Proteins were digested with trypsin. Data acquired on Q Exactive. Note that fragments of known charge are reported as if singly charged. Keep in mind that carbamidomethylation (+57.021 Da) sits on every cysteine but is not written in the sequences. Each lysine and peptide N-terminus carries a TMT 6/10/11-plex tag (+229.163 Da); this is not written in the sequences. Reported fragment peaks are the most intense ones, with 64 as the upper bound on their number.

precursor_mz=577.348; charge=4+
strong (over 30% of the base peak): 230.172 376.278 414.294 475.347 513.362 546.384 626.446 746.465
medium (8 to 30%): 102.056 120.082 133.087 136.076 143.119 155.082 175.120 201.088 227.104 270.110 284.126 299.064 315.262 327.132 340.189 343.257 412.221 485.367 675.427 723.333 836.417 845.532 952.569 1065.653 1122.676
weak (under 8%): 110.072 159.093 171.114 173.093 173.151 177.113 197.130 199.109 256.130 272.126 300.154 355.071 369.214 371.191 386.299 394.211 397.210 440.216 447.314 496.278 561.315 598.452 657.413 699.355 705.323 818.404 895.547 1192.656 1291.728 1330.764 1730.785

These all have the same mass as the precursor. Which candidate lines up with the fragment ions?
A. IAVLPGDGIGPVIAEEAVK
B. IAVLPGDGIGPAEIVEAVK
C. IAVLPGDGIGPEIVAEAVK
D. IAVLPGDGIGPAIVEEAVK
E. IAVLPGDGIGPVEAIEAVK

Best fit: C

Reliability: 0.99
Assignments: 376.278 y1+, 475.347 y2+, 546.384 y3+, 675.427 y4+, 746.465 y5+, 845.532 y6+, 343.257 b1+, 414.294 b2+, 513.362 b3+, 626.446 b4+, 895.547 b7+, 952.569 b8+, 1065.653 b9+, 1122.676 b10+, 657.413 y4-H2O+, 1330.764 b12-H2O+, 315.262 a1+, 386.299 a2+, 485.367 a3+, 598.452 a4+, 143.119 AV-CO internal, 155.082 PG internal, 171.114 AV internal, 173.093 AE-CO internal, 199.109 PE-CO internal, 201.088 AE internal, 227.104 PE internal, 270.110 PGD internal, 272.126 AEA internal, 284.126 GPE internal, 300.154 VAE internal, 327.132 PGDG internal, 340.189 PEI internal, 371.191 VAEA internal, 397.210 IGPE internal, 440.216 PGDGI internal, 102.056 immonium E, 230.172 cleaved tag